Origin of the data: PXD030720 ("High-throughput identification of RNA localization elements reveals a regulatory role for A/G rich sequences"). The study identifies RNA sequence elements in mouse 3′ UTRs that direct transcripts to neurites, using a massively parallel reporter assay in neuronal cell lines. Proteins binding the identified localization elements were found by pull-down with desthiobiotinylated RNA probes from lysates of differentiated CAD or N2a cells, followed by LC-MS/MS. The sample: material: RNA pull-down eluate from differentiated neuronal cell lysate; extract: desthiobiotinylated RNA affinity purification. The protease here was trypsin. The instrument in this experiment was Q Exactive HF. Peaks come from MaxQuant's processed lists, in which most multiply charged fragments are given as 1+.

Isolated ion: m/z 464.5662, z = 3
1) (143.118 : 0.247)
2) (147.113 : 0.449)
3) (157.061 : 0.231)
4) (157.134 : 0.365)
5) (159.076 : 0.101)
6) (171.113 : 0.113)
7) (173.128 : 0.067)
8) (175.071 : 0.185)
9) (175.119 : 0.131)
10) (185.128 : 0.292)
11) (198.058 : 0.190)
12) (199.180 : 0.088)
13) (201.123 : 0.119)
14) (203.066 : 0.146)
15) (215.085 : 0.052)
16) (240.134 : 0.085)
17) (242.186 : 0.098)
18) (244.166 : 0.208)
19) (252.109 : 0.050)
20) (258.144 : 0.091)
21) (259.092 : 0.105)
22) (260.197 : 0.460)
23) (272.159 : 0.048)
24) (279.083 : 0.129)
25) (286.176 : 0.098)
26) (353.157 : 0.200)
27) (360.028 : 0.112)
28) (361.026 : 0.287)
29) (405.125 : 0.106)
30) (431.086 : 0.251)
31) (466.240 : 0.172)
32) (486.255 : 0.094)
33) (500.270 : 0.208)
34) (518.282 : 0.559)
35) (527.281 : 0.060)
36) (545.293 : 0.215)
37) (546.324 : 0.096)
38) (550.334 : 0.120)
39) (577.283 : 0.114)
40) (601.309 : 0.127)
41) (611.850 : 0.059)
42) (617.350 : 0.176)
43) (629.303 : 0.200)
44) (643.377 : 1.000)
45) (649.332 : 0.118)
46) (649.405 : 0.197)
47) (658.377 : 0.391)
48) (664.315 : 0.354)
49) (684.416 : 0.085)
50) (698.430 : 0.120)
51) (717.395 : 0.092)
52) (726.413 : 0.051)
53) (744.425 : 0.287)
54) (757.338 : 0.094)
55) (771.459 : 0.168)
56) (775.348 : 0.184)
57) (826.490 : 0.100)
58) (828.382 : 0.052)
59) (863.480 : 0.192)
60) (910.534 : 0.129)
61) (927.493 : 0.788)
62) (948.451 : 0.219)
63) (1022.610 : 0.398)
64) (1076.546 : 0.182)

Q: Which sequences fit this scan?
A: SDLKEDSVEELK (0.99)

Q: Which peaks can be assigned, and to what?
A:
* 147.11 = y1
* 175.07 = a2
* 203.07 = b2
* 242.19 = y2-H2O
* 260.20 = y2
* 486.26 = internal DLKE
* 500.27 = y4-H2O
* 518.28 = y4
* 617.35 = y5
* 757.34 = b7-H2O
* 775.35 = b7
* 948.45 = y8
* 1076.55 = y9